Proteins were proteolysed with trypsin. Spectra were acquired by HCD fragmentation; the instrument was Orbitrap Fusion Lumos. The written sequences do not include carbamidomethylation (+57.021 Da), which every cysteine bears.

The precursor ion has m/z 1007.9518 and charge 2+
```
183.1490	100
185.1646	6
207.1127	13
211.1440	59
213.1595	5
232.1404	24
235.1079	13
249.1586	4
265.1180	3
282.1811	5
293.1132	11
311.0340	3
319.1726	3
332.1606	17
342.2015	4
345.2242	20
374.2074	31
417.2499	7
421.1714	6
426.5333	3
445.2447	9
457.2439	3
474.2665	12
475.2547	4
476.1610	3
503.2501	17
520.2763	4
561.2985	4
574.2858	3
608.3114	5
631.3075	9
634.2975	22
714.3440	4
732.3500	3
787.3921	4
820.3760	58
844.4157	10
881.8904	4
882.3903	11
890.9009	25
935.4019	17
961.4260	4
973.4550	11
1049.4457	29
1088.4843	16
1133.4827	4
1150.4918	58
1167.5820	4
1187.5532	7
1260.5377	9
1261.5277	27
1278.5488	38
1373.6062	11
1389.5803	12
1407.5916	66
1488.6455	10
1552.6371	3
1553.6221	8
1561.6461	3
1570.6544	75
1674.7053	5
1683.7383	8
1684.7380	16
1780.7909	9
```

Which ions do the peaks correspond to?
183.1490 → int PI-CO
207.1127 → a2
211.1440 → int PI
232.1404 → y2
235.1079 → b2
265.1180 → int YE-CO
282.1811 → int API
293.1132 → int YE
332.1606 → b3
345.2242 → y3
374.2074 → int PIY
417.2499 → a4
421.1714 → int YEQ
445.2447 → b4
457.2439 → y4-NH3
474.2665 → y4
476.1610 → int WCE
503.2501 → int PIYE
608.3114 → b5
631.3075 → int PIYEQ
634.2975 → y5
820.3760 → y6
881.8904 → y14-H2O++
882.3903 → y14-NH3++
890.9009 → y14++
935.4019 → y7
1049.4457 → y8
1150.4918 → y9
1260.5377 → y10-H2O
1261.5277 → y10-NH3
1278.5488 → y10
1389.5803 → y11-H2O
1407.5916 → y11
1552.6371 → y12-H2O
1553.6221 → y12-NH3
1570.6544 → y12
1683.7383 → y13
1684.7380 → y13 13C
1780.7909 → y14

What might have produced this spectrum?
YAPIYEQTNDWCELGR
Certainty: secure, 99%
Probable second peptide in the scan: VLEWDGEVDEGPELEGSR/2 at m/z 1008.46, with b2 213.1595, y3 319.1726, b3 342.2015, y5 561.2985, y7 787.3921, y8 844.4157, y9 973.4550, y10 1088.4843, y11 1187.5532, y14 1488.6455